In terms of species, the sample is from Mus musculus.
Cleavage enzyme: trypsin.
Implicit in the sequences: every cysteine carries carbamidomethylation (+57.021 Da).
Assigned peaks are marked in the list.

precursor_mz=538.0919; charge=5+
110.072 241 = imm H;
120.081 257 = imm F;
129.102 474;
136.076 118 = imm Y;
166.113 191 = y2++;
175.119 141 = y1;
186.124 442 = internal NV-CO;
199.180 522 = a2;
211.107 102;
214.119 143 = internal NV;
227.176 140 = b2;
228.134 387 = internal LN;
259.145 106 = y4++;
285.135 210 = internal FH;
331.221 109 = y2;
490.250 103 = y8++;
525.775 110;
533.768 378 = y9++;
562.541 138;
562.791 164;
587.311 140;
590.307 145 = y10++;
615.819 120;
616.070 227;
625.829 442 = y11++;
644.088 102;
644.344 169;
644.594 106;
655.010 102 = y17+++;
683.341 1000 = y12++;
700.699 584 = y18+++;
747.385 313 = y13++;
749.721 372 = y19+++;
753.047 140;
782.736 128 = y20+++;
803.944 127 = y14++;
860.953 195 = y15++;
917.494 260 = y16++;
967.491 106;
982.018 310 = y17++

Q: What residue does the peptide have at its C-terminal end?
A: Residue: arginine (R).

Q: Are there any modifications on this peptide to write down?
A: Modifications to report: none.

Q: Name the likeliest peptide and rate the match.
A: ILNVFHELNLKDAISYVAEGERR (confident, 99%)

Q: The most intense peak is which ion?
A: The peak at m/z 683.341 is the ion y12++, which here means the last 12 residues (DAISYVAEGERR), charge 2+.

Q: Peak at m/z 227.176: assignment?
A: m/z 227.176 represents b2, namely the first 2 residues (IL), charge 1+.

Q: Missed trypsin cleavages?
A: 2: after K11 and R22.